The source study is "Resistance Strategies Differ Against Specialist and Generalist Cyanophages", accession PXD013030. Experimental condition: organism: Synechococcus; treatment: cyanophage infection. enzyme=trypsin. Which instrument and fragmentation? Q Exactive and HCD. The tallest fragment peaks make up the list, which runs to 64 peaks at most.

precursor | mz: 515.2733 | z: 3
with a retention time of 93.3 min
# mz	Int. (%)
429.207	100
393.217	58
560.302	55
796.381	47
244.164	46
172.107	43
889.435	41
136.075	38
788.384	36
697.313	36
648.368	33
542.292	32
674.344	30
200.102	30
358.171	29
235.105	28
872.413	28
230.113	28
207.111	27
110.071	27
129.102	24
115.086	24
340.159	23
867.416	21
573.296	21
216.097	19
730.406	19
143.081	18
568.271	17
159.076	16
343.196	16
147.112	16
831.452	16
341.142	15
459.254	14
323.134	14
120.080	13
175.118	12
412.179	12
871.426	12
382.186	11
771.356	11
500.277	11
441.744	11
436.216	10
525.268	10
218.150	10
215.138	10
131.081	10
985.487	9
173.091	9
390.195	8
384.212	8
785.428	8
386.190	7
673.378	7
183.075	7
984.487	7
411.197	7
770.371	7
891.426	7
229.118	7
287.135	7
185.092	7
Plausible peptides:
1. (+57.02)-AASAALITNTNSQPK, 55%
Fragment assignments:
429.207 b5
244.164 y2
172.107 a2
889.435 y8
788.384 y7
542.292 b6
674.344 y6
200.102 b2
358.171 b4
872.413 y8-NH3
230.113 ASA internal
129.102 y1-H2O
115.086 AA-CO internal
340.159 b4-H2O
573.296 y5
216.097 TN internal
143.081 AA internal
159.076 AS internal
343.196 SAAL internal
147.112 y1
459.254 y4
871.426 y8-H2O
771.356 y7-NH3
436.216 y8-H2O^2
215.138 IT internal
131.081 AS-CO internal
985.487 y9-NH3
411.197 b5-H2O
770.371 y7-H2O
287.135 b3